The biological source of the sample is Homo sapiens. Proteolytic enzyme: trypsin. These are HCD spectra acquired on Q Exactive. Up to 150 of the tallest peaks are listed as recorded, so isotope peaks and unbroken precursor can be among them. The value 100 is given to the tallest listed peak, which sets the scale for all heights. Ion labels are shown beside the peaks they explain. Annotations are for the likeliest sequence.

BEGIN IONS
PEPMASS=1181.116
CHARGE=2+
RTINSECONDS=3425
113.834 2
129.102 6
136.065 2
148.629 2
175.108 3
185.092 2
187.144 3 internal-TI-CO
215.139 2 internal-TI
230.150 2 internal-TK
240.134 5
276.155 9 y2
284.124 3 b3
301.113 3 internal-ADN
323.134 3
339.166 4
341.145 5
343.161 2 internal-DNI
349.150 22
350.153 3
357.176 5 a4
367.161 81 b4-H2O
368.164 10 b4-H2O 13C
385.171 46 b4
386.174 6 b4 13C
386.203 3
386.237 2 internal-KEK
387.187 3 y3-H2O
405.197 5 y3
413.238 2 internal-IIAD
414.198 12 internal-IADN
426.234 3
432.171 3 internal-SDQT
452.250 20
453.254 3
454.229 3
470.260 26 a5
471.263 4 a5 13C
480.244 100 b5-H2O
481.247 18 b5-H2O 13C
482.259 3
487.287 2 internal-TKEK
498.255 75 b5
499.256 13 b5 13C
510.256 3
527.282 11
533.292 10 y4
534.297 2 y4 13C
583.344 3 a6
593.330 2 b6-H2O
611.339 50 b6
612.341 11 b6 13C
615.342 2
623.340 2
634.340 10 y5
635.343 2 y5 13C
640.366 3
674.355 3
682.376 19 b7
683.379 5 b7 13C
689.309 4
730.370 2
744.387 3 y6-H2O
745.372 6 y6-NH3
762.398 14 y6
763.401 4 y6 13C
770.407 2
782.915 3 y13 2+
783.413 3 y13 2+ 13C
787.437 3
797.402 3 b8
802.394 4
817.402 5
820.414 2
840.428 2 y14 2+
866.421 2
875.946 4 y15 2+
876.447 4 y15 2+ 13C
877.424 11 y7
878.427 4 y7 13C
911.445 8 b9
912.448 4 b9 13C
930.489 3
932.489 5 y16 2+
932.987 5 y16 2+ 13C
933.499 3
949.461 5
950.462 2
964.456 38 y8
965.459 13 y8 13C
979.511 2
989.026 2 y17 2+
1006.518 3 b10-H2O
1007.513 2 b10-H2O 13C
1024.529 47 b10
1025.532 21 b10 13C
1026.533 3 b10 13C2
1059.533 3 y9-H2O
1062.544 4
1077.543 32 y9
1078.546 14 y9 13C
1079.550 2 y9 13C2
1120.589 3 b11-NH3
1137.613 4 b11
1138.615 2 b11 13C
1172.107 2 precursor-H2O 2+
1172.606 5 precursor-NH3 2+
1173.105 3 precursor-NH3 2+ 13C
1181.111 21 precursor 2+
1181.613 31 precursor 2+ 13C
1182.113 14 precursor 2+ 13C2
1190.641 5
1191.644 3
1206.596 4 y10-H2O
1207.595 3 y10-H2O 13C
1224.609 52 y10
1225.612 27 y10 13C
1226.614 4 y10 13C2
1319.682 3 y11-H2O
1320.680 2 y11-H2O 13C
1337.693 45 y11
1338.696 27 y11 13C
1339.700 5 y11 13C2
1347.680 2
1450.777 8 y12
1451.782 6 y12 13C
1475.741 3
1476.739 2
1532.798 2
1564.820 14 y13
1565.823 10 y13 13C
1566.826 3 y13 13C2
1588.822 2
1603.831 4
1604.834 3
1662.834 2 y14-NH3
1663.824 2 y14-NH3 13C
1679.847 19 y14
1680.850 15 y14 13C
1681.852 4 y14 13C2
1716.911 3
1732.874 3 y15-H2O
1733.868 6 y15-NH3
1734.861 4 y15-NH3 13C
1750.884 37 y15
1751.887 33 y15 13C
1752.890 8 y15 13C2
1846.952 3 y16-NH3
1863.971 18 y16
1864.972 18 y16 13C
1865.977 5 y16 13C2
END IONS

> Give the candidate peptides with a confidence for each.
(-17.03)-QATTIIADNIIFLSDQTKEKE - very high

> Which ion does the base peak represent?
For m/z 480.244, the assignment is b5-H2O: the first 5 residues (QATTI), charge 1+ after loss of water.

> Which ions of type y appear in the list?
y2, y3, y4, y5, y6, y7, y8, y9, y10, y11, y12, y13, y14, y15, y16 and y17.